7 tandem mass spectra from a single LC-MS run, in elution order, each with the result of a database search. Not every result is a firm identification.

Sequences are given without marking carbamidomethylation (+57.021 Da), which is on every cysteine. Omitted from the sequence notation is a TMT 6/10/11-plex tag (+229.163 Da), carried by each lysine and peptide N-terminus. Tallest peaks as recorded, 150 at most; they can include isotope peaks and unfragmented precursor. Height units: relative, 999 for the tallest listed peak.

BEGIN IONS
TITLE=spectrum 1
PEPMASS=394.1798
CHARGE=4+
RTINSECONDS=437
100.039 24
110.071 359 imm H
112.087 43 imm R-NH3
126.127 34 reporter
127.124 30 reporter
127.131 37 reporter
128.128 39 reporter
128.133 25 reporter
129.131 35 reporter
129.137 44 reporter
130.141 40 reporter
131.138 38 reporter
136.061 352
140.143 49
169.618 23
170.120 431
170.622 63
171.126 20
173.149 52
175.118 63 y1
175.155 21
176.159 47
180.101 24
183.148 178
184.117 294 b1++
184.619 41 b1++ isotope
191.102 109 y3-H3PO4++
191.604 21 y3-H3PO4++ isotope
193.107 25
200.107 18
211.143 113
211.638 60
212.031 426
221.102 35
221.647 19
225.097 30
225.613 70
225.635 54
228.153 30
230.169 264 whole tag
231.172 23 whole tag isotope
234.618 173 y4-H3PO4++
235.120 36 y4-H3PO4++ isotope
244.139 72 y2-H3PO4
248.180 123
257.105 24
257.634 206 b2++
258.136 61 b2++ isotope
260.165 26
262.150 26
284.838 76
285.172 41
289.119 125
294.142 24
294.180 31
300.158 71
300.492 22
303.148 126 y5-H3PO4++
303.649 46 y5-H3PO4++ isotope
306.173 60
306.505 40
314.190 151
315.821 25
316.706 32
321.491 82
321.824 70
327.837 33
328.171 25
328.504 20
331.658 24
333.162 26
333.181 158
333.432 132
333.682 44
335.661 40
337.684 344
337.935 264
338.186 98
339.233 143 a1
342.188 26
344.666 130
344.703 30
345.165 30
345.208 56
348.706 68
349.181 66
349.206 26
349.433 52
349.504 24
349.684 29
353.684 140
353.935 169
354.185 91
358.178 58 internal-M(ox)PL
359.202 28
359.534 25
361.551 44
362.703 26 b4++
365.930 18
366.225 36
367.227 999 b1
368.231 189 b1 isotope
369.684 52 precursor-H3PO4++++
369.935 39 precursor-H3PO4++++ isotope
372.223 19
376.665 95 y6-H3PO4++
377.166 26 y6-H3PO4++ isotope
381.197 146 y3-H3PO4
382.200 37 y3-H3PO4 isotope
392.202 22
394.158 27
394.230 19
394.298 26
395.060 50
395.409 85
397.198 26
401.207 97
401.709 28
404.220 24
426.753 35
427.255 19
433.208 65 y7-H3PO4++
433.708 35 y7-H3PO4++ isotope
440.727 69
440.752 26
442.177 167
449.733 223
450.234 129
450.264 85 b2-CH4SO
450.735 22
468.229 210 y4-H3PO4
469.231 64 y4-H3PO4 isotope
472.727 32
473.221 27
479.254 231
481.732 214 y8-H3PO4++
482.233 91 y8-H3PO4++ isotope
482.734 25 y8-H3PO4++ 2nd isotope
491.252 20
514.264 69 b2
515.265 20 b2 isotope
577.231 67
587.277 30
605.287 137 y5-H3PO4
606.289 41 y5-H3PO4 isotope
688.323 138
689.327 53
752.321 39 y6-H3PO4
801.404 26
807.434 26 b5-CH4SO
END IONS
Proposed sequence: HM(ox)PLM(ox)HSHS(ph)R
Certainty: strong, 95%
Could also be: none close

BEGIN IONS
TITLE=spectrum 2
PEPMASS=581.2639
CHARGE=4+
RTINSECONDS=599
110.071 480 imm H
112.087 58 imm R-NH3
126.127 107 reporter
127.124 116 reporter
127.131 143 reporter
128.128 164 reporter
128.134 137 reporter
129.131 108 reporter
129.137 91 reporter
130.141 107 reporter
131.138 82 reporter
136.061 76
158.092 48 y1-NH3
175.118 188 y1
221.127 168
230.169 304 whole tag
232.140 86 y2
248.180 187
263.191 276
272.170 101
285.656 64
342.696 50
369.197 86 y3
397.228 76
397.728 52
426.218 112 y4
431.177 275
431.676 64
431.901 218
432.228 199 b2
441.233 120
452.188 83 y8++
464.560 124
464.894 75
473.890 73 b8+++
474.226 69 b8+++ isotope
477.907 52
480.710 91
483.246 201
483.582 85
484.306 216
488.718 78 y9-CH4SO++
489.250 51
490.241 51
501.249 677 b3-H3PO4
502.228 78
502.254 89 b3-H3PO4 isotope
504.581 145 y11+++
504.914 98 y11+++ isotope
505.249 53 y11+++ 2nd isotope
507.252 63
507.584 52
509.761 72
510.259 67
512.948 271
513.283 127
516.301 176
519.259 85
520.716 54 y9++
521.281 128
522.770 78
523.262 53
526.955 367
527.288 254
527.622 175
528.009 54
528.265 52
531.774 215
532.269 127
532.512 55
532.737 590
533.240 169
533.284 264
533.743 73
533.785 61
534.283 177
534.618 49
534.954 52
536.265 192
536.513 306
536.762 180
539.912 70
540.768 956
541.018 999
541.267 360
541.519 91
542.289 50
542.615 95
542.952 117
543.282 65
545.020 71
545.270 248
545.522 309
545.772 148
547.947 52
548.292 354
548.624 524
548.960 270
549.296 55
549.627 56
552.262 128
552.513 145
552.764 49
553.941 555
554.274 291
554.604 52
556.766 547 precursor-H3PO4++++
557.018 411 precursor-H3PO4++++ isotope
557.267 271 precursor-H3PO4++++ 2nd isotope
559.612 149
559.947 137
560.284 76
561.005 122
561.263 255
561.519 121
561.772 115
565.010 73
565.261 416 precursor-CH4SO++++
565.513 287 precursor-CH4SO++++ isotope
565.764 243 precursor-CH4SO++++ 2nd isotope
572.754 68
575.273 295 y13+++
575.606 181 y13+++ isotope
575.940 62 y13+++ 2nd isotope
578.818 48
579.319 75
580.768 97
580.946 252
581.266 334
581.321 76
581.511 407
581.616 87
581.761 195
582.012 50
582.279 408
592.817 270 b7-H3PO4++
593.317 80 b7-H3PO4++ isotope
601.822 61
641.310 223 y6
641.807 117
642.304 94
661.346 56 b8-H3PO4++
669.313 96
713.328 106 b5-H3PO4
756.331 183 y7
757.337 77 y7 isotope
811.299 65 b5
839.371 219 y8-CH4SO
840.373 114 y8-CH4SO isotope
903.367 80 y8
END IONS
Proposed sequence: SDS(ph)PDNKHM(ox)DNTGHGR
Certainty: very strong, 98%
Could also be: none close

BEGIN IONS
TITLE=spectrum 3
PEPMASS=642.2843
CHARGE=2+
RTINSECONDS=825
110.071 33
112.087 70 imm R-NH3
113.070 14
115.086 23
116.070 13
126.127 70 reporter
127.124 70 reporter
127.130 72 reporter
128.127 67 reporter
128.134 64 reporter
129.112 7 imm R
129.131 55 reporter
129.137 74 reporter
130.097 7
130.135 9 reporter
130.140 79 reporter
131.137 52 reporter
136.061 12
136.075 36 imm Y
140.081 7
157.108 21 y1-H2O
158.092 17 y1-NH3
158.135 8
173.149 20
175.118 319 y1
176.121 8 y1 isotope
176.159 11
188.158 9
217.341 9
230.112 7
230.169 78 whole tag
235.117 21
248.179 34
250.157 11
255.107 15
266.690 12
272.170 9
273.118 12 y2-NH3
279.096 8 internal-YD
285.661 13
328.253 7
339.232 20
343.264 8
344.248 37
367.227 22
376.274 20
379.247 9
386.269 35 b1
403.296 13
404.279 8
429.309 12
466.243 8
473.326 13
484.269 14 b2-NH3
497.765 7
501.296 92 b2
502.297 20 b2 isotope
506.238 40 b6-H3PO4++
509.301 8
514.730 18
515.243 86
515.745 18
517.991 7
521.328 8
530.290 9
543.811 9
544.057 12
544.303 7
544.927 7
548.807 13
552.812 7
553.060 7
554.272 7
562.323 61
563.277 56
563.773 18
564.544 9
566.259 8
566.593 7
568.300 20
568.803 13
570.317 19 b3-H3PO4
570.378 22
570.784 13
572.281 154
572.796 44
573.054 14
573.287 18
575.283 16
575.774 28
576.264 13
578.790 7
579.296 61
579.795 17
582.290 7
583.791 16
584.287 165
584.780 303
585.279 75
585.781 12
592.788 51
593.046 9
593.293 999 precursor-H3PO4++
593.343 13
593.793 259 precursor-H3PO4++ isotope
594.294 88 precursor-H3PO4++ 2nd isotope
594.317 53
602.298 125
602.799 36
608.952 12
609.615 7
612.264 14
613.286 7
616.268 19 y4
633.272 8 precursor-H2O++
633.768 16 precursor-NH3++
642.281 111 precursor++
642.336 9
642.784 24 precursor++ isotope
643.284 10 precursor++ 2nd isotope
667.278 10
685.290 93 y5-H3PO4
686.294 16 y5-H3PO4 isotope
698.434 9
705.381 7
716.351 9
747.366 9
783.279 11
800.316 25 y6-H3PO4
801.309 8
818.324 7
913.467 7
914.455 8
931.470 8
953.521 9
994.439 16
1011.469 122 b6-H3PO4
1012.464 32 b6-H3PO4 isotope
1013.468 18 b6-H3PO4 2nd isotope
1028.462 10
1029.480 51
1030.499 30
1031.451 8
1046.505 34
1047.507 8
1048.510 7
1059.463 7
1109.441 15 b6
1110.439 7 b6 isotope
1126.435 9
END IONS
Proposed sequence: RDS(ph)YYDR
Certainty: very strong, 99%
Could also be: none close

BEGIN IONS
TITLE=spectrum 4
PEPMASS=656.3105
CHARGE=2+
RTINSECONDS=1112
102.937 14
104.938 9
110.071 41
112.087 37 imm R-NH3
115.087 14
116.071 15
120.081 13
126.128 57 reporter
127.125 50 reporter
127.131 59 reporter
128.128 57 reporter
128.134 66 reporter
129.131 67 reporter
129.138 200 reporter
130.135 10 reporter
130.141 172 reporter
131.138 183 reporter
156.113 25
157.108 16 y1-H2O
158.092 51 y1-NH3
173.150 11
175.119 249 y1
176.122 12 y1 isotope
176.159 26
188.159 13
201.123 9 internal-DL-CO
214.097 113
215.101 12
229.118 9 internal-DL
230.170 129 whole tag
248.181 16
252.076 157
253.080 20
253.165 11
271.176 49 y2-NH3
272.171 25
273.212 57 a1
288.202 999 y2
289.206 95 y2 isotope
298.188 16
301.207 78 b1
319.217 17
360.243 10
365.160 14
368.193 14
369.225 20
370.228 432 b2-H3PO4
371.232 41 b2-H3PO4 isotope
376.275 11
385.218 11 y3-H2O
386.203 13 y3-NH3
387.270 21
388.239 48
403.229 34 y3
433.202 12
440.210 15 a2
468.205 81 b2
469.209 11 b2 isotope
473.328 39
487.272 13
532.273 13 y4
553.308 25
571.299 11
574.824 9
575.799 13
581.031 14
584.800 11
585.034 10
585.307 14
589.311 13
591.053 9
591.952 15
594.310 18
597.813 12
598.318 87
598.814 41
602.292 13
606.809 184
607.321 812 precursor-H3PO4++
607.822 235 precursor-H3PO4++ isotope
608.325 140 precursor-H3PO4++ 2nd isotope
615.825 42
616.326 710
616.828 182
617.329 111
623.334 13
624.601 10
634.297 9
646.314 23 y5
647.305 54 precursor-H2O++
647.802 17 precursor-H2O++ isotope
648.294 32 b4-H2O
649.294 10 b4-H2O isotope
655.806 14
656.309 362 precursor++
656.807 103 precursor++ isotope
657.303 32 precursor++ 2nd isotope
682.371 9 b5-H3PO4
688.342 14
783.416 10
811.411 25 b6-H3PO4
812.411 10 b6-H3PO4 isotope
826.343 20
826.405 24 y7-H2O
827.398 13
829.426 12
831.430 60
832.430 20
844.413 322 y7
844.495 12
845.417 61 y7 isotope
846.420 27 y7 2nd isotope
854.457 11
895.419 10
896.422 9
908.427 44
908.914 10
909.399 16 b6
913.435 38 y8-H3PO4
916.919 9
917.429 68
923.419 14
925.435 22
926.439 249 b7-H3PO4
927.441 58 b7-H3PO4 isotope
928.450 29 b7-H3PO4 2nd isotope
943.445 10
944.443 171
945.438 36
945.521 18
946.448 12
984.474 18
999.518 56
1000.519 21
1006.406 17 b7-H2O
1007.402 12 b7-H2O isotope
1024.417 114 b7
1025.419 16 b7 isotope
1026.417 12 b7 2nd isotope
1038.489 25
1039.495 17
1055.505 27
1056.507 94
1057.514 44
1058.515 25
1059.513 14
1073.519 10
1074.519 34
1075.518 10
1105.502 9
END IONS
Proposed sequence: AS(ph)PTNEDLR
Certainty: very strong, 99%
Could also be: none close

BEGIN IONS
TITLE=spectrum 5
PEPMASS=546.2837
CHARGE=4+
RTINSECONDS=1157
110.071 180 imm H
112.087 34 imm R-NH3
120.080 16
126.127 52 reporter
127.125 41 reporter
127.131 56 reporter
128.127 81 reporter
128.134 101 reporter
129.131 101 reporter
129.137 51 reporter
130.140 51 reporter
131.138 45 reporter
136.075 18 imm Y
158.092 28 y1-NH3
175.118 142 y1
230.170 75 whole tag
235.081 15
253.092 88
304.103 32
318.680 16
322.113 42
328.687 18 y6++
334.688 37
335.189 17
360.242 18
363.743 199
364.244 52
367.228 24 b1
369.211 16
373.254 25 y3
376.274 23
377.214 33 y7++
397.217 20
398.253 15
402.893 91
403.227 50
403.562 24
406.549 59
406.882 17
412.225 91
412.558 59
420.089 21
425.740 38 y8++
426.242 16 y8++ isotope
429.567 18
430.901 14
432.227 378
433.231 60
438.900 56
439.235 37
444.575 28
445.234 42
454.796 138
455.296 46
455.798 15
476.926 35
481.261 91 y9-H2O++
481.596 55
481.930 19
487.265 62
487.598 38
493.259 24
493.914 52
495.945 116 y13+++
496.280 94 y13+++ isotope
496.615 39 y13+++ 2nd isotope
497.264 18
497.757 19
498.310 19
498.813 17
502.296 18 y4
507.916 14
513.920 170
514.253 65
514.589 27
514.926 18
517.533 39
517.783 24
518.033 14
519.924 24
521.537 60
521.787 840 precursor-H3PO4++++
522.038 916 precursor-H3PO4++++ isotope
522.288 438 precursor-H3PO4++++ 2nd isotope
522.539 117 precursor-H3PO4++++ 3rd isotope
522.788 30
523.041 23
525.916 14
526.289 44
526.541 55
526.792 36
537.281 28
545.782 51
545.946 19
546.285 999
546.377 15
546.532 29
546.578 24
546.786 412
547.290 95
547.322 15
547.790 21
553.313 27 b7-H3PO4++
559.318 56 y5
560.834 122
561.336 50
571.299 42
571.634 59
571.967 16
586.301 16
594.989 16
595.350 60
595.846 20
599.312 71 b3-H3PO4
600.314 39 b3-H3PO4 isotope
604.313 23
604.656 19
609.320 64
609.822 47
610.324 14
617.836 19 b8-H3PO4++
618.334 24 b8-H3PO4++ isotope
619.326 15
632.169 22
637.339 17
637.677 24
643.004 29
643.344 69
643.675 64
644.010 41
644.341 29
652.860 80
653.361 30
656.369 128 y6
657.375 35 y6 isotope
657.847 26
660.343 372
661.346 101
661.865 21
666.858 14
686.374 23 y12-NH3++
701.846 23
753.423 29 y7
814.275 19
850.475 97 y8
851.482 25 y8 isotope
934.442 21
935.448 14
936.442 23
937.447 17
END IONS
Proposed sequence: HYS(ph)PPRREPPPGEVVR
Certainty: very strong, 99%
Could also be: none close

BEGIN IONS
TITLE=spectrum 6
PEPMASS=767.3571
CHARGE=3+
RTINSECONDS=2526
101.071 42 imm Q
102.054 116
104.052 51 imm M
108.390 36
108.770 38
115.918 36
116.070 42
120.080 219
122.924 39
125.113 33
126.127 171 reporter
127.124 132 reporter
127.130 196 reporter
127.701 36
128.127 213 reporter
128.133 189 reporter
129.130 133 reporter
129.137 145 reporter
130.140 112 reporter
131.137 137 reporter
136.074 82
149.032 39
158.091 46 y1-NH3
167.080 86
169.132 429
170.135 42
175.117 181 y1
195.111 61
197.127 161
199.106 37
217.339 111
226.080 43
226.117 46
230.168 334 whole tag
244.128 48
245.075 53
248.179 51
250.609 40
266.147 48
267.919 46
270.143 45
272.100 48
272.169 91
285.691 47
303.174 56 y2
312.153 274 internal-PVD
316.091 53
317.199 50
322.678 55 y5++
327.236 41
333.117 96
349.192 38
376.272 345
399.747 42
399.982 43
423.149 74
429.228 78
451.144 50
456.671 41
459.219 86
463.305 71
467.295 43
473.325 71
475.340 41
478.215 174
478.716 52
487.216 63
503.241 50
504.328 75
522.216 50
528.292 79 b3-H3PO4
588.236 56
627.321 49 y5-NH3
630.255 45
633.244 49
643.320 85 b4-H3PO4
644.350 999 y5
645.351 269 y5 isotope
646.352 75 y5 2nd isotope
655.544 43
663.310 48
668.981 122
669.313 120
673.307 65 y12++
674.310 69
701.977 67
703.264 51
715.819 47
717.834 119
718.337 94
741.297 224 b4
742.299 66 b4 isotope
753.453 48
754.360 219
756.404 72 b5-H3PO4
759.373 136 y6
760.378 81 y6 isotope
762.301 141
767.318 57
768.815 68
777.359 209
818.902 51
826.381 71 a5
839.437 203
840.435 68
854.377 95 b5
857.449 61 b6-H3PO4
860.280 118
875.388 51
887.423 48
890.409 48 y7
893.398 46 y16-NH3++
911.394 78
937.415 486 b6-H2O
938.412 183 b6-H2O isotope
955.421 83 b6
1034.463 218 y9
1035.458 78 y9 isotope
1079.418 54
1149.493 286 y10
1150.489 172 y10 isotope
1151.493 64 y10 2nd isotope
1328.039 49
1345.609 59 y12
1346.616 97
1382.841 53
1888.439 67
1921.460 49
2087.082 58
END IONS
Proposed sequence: TS(ph)QDITPVDGSMDPMLQR
Certainty: moderate, 80%
Could also be: T(ph)SQDITPVDGSMDPMLQR, very weak, 20%

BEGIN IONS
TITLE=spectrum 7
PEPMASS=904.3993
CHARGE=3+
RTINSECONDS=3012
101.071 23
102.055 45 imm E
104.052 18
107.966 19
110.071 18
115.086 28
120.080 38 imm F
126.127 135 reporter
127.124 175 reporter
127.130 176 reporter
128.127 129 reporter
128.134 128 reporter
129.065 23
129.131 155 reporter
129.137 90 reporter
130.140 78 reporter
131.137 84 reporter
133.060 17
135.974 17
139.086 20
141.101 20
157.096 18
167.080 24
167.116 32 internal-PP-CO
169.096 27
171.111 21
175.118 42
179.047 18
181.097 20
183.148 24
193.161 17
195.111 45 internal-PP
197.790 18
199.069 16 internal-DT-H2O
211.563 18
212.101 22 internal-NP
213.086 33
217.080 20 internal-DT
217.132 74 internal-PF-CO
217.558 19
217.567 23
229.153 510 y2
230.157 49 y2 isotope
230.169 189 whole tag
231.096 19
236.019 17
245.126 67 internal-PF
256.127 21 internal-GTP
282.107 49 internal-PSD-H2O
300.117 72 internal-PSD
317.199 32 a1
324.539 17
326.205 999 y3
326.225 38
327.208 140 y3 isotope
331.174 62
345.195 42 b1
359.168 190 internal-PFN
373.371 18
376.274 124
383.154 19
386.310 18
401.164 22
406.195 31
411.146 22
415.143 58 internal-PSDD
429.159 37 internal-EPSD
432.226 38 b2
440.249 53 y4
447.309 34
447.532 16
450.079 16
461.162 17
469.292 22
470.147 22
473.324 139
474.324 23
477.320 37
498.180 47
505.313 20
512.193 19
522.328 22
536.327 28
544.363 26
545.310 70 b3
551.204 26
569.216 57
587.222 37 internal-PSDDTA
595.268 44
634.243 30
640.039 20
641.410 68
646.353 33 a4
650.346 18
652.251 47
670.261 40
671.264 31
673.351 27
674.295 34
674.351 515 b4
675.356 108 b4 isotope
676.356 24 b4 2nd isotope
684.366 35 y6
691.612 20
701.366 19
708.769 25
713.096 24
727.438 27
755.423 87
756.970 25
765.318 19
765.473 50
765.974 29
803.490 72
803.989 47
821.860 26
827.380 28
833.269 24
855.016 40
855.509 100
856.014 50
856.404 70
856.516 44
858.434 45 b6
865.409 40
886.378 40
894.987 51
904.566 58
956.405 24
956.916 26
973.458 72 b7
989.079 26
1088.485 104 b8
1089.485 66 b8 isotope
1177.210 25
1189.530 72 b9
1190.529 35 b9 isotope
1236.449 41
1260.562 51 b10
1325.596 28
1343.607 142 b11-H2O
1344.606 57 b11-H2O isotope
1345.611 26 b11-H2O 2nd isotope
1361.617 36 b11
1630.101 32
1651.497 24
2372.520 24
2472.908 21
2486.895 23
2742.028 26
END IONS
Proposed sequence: DSLEPSDDTATPS(ph)DEGTPFNPPL
Certainty: moderate, 75%
Could also be: DSLEPSDDTAT(ph)PSDEGTPFNPPL, very weak, 15%; DSLEPSDDTATPSDEGT(ph)PFNPPL, very weak, 10%

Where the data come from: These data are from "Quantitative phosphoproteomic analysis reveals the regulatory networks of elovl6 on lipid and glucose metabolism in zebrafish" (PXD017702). Taxon: Danio rerio. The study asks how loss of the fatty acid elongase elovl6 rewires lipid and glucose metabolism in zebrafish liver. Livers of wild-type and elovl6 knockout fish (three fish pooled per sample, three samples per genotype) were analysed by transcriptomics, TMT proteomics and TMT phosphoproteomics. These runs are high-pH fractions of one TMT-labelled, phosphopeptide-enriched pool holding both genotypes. Conditions of this sample: material: liver; extract: IMAC phosphopeptide enrichment; tmt mix: wild type and elovl6 knockout livers. Proteolysis was carried out with trypsin. Mass spectrometer Q Exactive Plus, fragmentation HCD.